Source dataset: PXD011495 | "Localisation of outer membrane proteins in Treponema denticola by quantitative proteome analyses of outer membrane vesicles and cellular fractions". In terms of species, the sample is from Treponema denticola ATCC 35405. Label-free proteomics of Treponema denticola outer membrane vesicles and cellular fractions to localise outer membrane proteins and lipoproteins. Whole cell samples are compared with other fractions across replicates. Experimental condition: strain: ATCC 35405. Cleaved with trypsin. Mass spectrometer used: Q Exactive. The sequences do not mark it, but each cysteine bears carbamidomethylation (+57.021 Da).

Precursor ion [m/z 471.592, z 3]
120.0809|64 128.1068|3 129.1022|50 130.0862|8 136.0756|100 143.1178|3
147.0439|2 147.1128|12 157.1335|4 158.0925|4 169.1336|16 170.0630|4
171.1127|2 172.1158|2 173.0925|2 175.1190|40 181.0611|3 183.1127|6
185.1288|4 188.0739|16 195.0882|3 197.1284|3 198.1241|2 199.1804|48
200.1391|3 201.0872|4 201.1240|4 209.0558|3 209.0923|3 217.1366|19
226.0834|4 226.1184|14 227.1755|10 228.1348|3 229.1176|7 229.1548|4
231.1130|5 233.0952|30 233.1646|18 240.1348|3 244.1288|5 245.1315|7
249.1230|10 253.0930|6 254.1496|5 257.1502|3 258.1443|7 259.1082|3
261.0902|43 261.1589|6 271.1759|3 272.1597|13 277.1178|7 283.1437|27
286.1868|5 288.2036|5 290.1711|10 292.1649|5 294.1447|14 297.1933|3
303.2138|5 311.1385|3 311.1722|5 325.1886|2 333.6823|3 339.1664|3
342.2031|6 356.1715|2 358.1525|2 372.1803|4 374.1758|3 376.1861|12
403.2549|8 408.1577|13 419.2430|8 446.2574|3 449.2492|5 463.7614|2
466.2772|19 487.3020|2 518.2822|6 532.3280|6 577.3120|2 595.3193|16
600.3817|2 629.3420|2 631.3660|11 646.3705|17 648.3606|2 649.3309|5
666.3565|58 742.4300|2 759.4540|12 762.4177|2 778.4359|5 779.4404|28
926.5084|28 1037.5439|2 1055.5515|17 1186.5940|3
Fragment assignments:
ion	m/z
y1 +R	175.1190
y2 +K	303.2138
y3 +Y	466.2772
y4 +E	595.3193
y5 +A	666.3565
y5++	333.6823
y6 +I	779.4404
y7 +F	926.5084
y7++	463.7614
y8 +E	1055.5515
y9 +M	1186.5940
b2 +II	227.1755
y1-NH3	158.0925
y2-NH3	286.1868
y3-NH3	449.2492
y4-H2O	577.3120
y5-NH3	649.3309
y6-NH3	762.4177
y8-H2O	1037.5439
a2	199.1804
int(IA-CO)	157.1335
int(AE-CO)	173.0925
int(IA)	185.1288
int(AE)	201.0872
int(IM-CO)	217.1366
int(ME-CO)	233.0952
int(FI-CO)	233.1646
int(IM)	245.1315
int(EF-CO)	249.1230
int(EF-H2O)	259.1082
int(ME)	261.0902
int(FI)	261.1589
int(EF)	277.1178
int(YK)	292.1649
int(IME)	374.1758
int(MEF)	408.1577
immonium F	120.0809
immonium Y	136.0756
Ranking:
#1 IIMEFIAEYKR: very strong, 99%
Formula: C66H105N15O17S
Bonds covered: 9 of 10
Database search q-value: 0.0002
Protein match: Uncharacterized protein (TDE_1237, Q73NB8)
Position in protein: 78-88
Measured neutral mass: 1411.754 Da
Order not fixed by the main ion series: none